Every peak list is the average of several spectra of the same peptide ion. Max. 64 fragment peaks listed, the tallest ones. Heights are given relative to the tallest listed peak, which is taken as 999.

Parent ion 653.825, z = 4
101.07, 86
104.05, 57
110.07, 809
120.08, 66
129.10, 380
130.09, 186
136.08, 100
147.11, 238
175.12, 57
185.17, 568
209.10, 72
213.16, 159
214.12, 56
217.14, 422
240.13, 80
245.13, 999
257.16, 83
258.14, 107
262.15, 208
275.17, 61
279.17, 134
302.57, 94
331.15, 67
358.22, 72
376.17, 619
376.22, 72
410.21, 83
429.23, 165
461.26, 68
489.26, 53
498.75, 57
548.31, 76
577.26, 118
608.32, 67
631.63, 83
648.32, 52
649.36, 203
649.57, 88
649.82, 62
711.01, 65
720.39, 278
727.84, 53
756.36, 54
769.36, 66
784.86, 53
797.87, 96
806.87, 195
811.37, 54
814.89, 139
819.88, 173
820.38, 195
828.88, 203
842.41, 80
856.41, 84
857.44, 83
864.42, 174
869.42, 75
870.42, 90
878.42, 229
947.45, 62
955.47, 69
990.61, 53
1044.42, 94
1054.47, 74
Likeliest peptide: VINDNFGIIEGLMTTVHATTATQK + a potassium ion in place of a proton (+37.956 Da) (site open)
Confidence: 90%
Marked peaks:
y1 147.11
y2 275.17
y3 376.22
y5 548.31
y6 649.36
y7 720.39
y8 857.44
y8²⁺ 429.23
y16²⁺ 870.42
y18²⁺ 955.47
b2 213.16
y1-H2O 129.10
y1-NH3 130.09
y2-H2O 257.16
y2-NH3 258.14
a2 185.17
parent-NH3⁴⁺ 649.57
Imm-Q 101.07
Imm-M 104.05
Imm-H 110.07
Imm-F 120.08
parent-NH3⁴⁺ M+1 649.82

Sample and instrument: The specimen is from Escherichia coli. Fragmented using HCD.